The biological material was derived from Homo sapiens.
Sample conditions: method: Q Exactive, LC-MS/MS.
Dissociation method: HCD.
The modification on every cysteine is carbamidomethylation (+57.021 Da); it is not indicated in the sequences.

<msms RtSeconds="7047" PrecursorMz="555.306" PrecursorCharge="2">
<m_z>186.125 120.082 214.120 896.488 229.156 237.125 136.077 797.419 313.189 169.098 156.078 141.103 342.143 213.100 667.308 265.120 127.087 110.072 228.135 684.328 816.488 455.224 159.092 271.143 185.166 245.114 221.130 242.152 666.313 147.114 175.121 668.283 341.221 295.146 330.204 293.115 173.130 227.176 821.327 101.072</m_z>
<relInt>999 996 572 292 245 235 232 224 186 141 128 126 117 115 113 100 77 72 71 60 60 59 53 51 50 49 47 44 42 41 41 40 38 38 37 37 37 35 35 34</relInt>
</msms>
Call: NVVLQTLEGH, very high, 99%
Chemical formula: C48H80N14O16
Share of listed intensity explained: 50%
Backbone bonds with an ion: 6 of 9
Observed mass: 1108.597 Da
Residues the ladder does not order: N1-V2, L4-T6
Annotation: 101.07 -> immonium Q | 110.07 -> immonium H | 156.08 -> y_1 | 186.13 -> a_2 | 213.10 -> y_2 | 214.12 -> b_2 | 242.15 -> internal LQ | 313.19 -> b_3 | 341.22 -> internal VLQ | 342.14 -> y_3 | 455.22 -> y_4 | 667.31 -> y_6-NH3 | 797.42 -> y_7 | 896.49 -> y_8